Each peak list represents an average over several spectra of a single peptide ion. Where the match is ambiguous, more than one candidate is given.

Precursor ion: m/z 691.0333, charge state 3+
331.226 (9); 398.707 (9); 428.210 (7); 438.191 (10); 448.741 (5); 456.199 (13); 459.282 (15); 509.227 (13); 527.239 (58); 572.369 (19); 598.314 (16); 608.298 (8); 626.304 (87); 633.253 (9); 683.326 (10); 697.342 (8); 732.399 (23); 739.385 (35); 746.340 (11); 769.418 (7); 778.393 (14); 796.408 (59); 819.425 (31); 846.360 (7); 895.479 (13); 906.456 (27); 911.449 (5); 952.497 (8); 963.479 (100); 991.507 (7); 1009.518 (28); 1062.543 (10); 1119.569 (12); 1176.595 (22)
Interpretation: PGDSVAVIGVGGVGSSC(+57.02)LQIAK
ID confidence: 99%
Theoretical neutral mass: 2070.0779 Da | Explained intensity: 90% | Cleavages seen: 15 of 21
What each peak is: 963.48 = y9, 626.30 = b7, 796.41 = b9, 527.24 = b6, 739.39 = b8, 819.43 = y7, 1009.52 = b12, 906.46 = y8, 732.40 = y6, 1176.60 = y12, 572.37 = y5, 598.31 = a7, 459.28 = y4, 778.39 = b9-H2O, 456.20 = b5, 895.48 = b10, 509.23 = b6-H2O, 1119.57 = y11, 1062.54 = y10, 438.19 = b5-H2O, 331.23 = y3, 608.30 = b7-H2O, 952.50 = b11, 991.51 = b12-H2O, 428.21 = a5

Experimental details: The sample is from Zea mays. Ions fragmented via CID.